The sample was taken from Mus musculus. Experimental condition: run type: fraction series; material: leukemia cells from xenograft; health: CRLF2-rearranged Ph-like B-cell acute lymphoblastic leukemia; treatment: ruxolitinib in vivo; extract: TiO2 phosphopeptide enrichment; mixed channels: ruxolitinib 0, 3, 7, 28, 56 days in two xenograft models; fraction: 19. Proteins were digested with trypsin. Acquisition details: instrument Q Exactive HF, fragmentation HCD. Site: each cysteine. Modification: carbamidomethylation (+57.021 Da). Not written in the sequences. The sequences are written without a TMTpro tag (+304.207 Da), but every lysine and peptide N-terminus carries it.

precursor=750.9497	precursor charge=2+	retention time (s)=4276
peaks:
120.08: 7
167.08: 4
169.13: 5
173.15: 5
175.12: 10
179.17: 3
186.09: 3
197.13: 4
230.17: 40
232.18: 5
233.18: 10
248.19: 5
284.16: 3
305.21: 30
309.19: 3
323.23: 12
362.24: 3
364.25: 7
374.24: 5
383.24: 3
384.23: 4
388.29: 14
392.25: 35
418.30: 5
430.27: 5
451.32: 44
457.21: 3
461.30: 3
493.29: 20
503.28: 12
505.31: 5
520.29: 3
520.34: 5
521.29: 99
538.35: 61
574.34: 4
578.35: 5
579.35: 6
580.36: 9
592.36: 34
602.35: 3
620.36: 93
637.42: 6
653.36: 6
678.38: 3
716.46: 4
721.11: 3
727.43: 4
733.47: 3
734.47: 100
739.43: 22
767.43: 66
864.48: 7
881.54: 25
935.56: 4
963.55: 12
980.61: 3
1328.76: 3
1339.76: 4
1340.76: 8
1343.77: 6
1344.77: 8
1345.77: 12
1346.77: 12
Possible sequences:
  SEVFPVSK, 99%
Modified residues: only the fixed ones
Molecular formula: C57[13C]14H115N11[15N]4O19
Calculated mass: 1499.8845 Da
Precursor mass error: +0.2 ppm
Intensity explained: 74%
Bonds covered: 7 of 7
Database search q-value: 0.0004
Organism: Mus musculus
Observed mass: 1499.885 Da
Residues whose order the peaks leave open: none
Fragment ions:
y4: 734.47
b2: 521.29
b3: 620.36
b4: 767.43
y2: 538.35
y1: 451.32
b1: 392.25
a3: 592.36
whole tag: 305.21
y5: 881.54
a4: 739.43
a2: 493.29
b6: 963.55
b2-H2O: 503.28
a1: 364.25
b5: 864.48
imm(F): 120.08
y3: 637.42
internal PV-CO: 169.13
y2-H2O: 520.34
a6: 935.56
y4-H2O: 716.46
internal PV: 197.13
y6: 980.61
internal PVS: 284.16
b3-H2O: 602.35